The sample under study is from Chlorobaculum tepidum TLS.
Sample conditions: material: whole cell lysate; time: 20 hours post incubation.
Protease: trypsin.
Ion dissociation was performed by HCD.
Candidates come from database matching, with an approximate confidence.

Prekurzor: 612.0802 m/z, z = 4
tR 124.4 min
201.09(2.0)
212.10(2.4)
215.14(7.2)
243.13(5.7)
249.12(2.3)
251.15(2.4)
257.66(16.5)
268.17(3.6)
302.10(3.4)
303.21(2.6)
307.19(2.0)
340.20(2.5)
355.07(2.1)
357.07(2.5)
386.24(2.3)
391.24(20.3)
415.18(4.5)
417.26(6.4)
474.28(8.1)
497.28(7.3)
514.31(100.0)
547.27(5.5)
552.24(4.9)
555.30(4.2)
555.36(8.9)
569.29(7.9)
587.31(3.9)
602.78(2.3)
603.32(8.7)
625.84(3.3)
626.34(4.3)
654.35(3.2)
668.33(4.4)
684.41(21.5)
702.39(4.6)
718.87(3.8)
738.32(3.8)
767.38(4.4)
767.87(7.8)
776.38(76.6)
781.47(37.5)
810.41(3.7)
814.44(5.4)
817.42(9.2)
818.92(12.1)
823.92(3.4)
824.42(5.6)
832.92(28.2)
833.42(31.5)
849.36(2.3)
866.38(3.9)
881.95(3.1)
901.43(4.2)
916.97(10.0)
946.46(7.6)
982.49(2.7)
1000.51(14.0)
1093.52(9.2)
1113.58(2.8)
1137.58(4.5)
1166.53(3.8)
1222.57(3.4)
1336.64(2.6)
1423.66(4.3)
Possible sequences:
1. KSGINSVQWHLGEDIPAVPNKR [almost certain, 99%]
Modifications: none
Elemental formula: C108H173N33O32
Mass error: -0.3 ppm
Explained intensity: 73%
Species: Chlorobaculum tepidum
Observed mass: 2444.292 Da
Peak identities: 212.10 is PN internal | 251.15 is HL internal | 257.66 is y(4)^2+ | 268.17 is PAV internal | 302.10 is GED internal | 303.21 is y(2) | 307.19 is y(5)^2+ | 340.20 is PNK internal | 386.24 is b(4) | 391.24 is y(7)^2+ | 415.18 is LGED internal | 417.26 is y(3) | 497.28 is y(4)-17 | 514.31 is y(4) | 569.29 is b(10)^2+ | 587.31 is b(6) | 625.84 is b(11)^2+ | 626.34 is b(11)^2+ iso1 | 654.35 is b(12)^2+ | 684.41 is y(6) | 718.87 is b(13)^2+ | 767.38 is b(14)-18^2+ | 767.87 is b(14)-17^2+ | 776.38 is b(14)^2+ | 781.47 is y(7) | 814.44 is b(8) | 823.92 is b(15)-18^2+ | 824.42 is b(15)-17^2+ | 832.92 is b(15)^2+ | 833.42 is b(15)^2+ iso1 | 916.97 is b(17)^2+ | 1137.58 is b(10)